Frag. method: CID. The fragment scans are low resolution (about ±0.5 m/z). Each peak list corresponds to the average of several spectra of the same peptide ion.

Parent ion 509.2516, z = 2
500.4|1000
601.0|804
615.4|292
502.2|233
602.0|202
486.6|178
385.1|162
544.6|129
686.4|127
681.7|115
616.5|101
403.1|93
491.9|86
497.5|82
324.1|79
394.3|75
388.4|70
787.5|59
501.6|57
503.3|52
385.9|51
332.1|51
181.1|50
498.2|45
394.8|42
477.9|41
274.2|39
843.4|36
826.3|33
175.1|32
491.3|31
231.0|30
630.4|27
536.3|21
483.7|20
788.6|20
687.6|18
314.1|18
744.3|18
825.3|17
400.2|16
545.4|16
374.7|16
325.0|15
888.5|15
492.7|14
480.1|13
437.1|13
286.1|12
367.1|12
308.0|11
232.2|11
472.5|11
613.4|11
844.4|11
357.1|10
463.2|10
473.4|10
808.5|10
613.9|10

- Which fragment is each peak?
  {"y1": 175.1, "b2": 231.0, "y2": 274.2, "b3": 332.1, "b4-H2O": 385.1, "y3": 388.4, "y7(2+)": 394.3, "b4": 403.1, "b5-H2O": 498.2, "prec-H2O(2+)": 500.4, "y4": 502.2, "y4+i": 503.3, "y5": 615.4, "y5+i": 616.5, "b6": 630.4, "y6": 686.4, "y6+i": 687.6, "y7": 787.5, "y7+i": 788.6, "b8-NH3": 826.3, "b8": 843.4, "b8+i": 844.4}

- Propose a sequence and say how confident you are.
  DDTALNNVR
Match probability: 99%
Close rivals: none close

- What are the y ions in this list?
  y1, y2, y3, y4, y5, y6 and y7.

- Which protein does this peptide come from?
  Vitelline membrane outer layer protein 1 (VMO1, P41366), residues 170 to 178.

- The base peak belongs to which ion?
  The signal at m/z 500.4 is annotated prec-H2O(2+): the whole peptide after loss of water.

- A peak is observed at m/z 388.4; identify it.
  What appears at m/z 388.4 is y3, namely the last 3 residues (NVR), charge 1+.